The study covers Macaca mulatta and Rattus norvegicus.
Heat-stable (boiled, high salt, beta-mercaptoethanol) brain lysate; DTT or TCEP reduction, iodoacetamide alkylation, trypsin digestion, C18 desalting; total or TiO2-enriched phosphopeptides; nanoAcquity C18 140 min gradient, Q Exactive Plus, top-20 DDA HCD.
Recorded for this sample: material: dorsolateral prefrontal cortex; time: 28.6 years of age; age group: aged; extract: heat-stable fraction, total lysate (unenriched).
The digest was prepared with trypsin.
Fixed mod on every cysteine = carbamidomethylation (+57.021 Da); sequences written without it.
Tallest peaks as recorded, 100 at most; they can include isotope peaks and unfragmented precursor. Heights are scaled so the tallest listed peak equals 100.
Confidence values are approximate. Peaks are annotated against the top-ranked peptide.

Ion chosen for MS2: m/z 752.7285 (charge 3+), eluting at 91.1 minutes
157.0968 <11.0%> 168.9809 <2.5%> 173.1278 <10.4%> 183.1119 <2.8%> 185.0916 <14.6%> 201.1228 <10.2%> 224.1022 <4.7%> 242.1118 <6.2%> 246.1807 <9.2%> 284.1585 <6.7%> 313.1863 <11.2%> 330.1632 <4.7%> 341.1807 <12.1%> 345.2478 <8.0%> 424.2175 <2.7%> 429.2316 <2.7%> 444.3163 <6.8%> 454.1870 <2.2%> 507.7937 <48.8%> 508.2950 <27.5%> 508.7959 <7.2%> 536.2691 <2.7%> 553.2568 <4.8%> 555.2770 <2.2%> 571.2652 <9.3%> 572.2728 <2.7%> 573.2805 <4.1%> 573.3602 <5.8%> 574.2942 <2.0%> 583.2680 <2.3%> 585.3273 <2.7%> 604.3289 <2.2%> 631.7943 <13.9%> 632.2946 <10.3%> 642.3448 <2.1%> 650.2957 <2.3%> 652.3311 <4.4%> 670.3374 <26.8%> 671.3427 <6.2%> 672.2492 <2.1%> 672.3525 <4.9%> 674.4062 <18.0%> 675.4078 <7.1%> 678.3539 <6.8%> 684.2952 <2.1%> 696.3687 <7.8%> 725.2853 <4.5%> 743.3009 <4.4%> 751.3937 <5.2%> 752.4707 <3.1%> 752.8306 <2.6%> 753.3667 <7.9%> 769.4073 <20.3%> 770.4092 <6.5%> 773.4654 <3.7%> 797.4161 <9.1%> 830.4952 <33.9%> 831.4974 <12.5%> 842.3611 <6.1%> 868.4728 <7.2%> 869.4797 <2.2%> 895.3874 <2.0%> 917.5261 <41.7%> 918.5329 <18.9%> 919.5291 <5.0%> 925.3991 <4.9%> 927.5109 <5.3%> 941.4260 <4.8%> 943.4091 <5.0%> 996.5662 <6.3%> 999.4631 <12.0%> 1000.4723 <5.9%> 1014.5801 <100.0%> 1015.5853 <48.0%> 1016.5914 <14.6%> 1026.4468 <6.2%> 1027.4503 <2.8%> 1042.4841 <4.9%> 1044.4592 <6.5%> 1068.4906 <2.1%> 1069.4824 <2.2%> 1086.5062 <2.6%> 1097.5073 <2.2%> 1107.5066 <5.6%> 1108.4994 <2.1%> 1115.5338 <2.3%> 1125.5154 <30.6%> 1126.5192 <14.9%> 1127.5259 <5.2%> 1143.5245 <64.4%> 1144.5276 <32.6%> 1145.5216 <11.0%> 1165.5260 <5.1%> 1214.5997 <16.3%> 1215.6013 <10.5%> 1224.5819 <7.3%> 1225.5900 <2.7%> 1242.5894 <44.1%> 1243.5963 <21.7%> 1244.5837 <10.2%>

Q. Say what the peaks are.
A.
| m/z | ion |
|---|---|
| 157.10 | internal GV |
| 173.13 | y3++ |
| 183.11 | b2-H2O |
| 185.09 | internal PS |
| 201.12 | b2 |
| 224.10 | internal PSG-H2O |
| 242.11 | internal PSG |
| 246.18 | y2 |
| 284.16 | b3-H2O |
| 330.16 | internal VTE |
| 341.18 | internal SGVP |
| 345.25 | y3 |
| 429.23 | internal VTEV |
| 444.32 | y4 |
| 507.79 | y10++ |
| 508.30 | y10++ M+1 |
| 508.80 | y10++ M+2 |
| 573.36 | y5 |
| 674.41 | y6 |
| 675.41 | y6 M+1 |
| 678.35 | b7-H2O |
| 696.37 | b7 |
| 773.47 | y7 |
| 797.42 | b8 |
| 830.50 | y8 |
| 831.50 | y8 M+1 |
| 917.53 | y9 |
| 918.53 | y9 M+1 |
| 919.53 | y9 M+2 |
| 996.57 | y10-H2O |
| 999.46 | b10 |
| 1000.47 | b10 M+1 |
| 1014.58 | y10 |
| 1015.59 | y10 M+1 |
| 1016.59 | y10 M+2 |
| 1068.49 | b11-H2O |
| 1086.51 | b11 |
| 1115.53 | a12 |
| 1125.52 | b12-H2O |
| 1126.52 | b12-H2O M+1 |
| 1127.53 | b12-H2O M+2 |
| 1143.52 | b12 |
| 1144.53 | b12 M+1 |
| 1145.52 | b12 M+2 |
| 1214.60 | a13 |
| 1215.60 | a13 M+1 |
| 1224.58 | b13-H2O |
| 1225.59 | b13-H2O M+1 |
| 1242.59 | b13 |
| 1243.60 | b13 M+1 |

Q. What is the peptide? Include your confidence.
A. VTTVASHTSDSGVPSGVTEVVVK, probability 0.99

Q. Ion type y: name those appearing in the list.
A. y2, y3, y4, y5, y6, y7, y8, y9 and y10.

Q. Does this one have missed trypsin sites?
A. No.